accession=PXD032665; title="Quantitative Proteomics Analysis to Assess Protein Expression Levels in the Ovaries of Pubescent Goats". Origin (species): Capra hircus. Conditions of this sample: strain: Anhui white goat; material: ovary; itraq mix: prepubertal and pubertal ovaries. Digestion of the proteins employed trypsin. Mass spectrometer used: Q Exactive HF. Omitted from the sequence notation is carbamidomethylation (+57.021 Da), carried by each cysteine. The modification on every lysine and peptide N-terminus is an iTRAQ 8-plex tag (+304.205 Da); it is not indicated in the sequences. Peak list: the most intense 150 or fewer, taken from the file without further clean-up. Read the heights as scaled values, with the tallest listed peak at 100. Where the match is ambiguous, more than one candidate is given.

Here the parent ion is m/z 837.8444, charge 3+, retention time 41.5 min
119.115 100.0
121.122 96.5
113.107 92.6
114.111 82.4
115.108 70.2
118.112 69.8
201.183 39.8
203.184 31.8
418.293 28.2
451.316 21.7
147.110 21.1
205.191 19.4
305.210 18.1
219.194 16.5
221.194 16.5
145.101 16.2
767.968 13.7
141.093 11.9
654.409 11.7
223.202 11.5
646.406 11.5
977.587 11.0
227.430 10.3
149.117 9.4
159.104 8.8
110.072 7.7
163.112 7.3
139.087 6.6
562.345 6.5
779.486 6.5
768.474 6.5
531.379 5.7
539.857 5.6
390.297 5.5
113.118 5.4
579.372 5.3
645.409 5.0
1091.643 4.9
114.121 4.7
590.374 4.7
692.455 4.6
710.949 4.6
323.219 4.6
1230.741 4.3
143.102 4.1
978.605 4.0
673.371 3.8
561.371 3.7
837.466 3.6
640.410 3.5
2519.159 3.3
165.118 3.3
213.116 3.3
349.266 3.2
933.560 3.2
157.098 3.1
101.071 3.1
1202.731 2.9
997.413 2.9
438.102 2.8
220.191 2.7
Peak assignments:
451.316	y1 +K
579.372	y2 +Q
692.455	y3 +L
779.486	y4 +S
977.587	y6 +PT
1091.643	y7 +N
933.560	y11 2+
418.293	b1 +I
531.379	b2 +I
646.406	b3 +D
539.857	b4 2+ +K
590.374	b5 2+ +T
654.409	b6 2+ +Q
710.949	b7 2+ +L
767.968	b8 2+ +N
562.345	y2-NH3
645.409	b6-H2O 2+
390.297	a1
101.071	imm(Q)
305.210	tag ion
113.107	tag reporter
113.118	tag reporter
114.111	tag reporter
114.121	tag reporter
115.108	tag reporter
118.112	tag reporter
119.115	tag reporter
121.122	tag reporter
768.474	b8 2+ M+1
First choice: IIDKTQLNPTSLQK (99%)
Elemental formula: C91[13C]21H195N28[15N]3O32
Monoisotopic mass: 2510.5200 Da
Precursor error: -3.4 ppm
Measured neutral mass: 2510.511 Da
Residues whose order the peaks leave open: P9-T10